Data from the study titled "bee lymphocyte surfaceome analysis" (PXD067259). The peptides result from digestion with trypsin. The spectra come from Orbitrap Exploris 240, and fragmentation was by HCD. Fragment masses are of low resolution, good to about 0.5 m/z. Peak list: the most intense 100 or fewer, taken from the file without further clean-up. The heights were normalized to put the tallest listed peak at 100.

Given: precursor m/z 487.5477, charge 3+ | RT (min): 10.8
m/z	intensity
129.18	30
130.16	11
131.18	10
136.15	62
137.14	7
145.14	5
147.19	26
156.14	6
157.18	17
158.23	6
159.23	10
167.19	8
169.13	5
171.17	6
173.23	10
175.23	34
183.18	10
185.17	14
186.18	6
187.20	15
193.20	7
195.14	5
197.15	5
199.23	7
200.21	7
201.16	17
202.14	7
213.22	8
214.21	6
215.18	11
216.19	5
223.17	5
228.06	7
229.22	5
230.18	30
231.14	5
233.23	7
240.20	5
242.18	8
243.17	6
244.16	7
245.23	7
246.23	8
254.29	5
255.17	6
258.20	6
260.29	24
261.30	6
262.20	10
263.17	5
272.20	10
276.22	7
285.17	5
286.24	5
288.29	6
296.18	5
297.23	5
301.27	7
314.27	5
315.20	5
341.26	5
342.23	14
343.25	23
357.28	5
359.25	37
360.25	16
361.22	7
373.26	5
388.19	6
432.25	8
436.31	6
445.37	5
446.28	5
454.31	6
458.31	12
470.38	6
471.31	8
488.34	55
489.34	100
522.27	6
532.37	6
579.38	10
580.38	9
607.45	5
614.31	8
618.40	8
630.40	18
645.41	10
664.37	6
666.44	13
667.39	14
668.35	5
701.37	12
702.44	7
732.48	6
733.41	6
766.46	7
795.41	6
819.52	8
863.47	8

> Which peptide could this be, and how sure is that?
SSSGYPSESGYPSR
Conf.: 0.99
Other possibilities: nothing close

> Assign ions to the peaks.
136.15	immonium Y
359.25	y3
175.23	y1
147.19	a2
157.18	b2-H2O or y1-H2O
342.23	y3-NH3
666.44	y6
262.20	y2 or b3
579.38	y5 or b6
470.38	b10++
522.27	y4
341.26	y3-H2O

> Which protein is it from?
Collagen alpha-1(IV) chain isoform X1 (LOC725926, A0A7M7G9D4), residues 242 to 255.